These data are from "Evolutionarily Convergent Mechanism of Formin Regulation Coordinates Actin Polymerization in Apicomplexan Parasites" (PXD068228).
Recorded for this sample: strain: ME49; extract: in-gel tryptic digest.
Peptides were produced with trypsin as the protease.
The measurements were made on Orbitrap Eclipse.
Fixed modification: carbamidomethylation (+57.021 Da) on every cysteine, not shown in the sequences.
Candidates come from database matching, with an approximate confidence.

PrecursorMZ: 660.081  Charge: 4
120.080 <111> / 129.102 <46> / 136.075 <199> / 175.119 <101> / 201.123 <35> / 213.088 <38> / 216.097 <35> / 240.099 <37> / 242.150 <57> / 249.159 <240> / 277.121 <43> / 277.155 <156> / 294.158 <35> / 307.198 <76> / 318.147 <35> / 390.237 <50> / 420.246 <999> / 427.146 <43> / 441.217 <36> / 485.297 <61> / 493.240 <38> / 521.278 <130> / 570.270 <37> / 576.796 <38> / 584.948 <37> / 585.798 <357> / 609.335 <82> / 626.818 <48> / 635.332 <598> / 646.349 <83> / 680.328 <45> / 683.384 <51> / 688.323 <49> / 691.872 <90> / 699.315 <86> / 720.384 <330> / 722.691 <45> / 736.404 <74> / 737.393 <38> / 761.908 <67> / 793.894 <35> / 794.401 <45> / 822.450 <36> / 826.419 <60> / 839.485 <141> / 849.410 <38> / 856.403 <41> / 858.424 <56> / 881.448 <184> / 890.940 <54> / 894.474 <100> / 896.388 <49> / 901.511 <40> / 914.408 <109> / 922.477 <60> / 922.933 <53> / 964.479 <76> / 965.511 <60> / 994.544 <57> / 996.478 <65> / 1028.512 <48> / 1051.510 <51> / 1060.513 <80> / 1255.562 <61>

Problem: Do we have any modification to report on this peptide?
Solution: Yes, list oxidation on M9.

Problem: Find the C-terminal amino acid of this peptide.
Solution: R (arginine).

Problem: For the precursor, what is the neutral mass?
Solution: 2636.295 Da, i.e. (m/z − 1.00728) × 4.

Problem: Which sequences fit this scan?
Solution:
1. YILQQFEEM(ox)GLVESDPEKPGRR (very high, 99%)

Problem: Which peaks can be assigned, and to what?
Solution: 420.25 is y_7++ | 635.33 is y_11++ | 585.80 is y_10++ | 720.38 is y_13++ | 249.16 is a_2+ | 136.08 is immonium Y | 277.16 is b_2+ | 839.49 is y_7+ | 521.28 is y_9++ | 120.08 is immonium F | 175.12 is y_1+ | 894.47 is a_7+ | 691.87 is y_12++ | 646.35 is b_5+ | 1060.51 is y_18++ | 307.20 is y_5++ | 964.48 is y_17-CH4SO++ | 761.91 is y_14-CH4SO++ | 996.48 is y_17++ | 485.30 is y_4+ | 1255.56 is b_10+ | 922.48 is b_7+ | 826.42 is y_15-CH4SO++ | 242.15 is int(LQ) | 858.42 is y_15++ | 890.94 is y_16-CH4SO++ | 922.93 is y_16++ | 1051.51 is b_8+ | 390.24 is b_3+ | 1028.51 is y_18-CH4SO++ | 626.82 is y_11-NH3++ | 794.40 is y_14++ isotope | 849.41 is y_15-H2O++ | 213.09 is int(DP) | 576.80 is y_10-H2O++ | 822.45 is y_7-NH3+ | 793.89 is y_14++ | 318.15 is int(M(ox)GL)

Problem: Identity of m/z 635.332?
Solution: The peak at m/z 635.332 belongs to y_11++, i.e. the last 11 residues (VESDPEKPGRR), charge 2+.

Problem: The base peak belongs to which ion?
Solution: Assignment for m/z 420.246: y_7++, i.e. the last 7 residues (PEKPGRR), charge 2+.

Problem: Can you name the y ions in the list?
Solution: y1, y4, y5, y7, y9, y10, y11, y12, y13, y14, y15, y16, y17 and y18.

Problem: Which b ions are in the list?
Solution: b2, b3, b5, b7, b8 and b10.